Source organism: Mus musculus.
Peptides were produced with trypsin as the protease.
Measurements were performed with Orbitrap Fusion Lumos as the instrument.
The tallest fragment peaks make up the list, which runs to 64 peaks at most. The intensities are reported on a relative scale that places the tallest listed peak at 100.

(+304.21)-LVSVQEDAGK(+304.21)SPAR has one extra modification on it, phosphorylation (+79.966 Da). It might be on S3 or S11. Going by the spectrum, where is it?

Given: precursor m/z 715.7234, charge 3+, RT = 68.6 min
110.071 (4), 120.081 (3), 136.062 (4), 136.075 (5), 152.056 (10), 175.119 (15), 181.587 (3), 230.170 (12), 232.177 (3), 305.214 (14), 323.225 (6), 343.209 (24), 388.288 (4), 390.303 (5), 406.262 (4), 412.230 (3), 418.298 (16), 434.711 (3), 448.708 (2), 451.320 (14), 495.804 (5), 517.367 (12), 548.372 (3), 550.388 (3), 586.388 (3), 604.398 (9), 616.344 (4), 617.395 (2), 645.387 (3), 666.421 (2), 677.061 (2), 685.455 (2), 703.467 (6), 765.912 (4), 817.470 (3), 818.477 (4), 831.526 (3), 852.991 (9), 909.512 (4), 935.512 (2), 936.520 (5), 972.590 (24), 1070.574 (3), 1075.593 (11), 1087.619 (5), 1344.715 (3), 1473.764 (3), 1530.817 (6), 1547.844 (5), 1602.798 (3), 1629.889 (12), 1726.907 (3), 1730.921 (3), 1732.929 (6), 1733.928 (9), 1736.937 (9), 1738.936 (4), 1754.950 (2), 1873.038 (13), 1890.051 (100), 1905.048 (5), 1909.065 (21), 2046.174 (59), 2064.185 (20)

ion(s): b3 at 604.398, b4 at 703.467 and b7 at 1075.593 | fits: S11 | does not fit: S3. The modification is on S11: (+304.21)-LVSVQEDAGK(+304.21)S(+79.97)PAR.

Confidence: almost certain, 99%
Fragment annotation: {"y1": 175.119, "y3": 343.209, "y7": 1070.574, "b1": 418.298, "b2": 517.367, "b3": 604.398, "b4": 703.467, "b5": 831.526, "b7": 1075.593, "b10 2+": 818.477, "y4-H3PO4": 412.230, "y7-H3PO4": 972.590, "y8-H3PO4": 1087.619, "y10-H3PO4": 1344.715, "y12-H3PO4": 1530.817, "y12-H3PO4 2+": 765.912, "y13-H3PO4": 1629.889, "b3-H2O": 586.388, "b4-H2O": 685.455, "b11-H3PO4 2+": 852.991, "a1": 390.303, "tag ion": 305.214}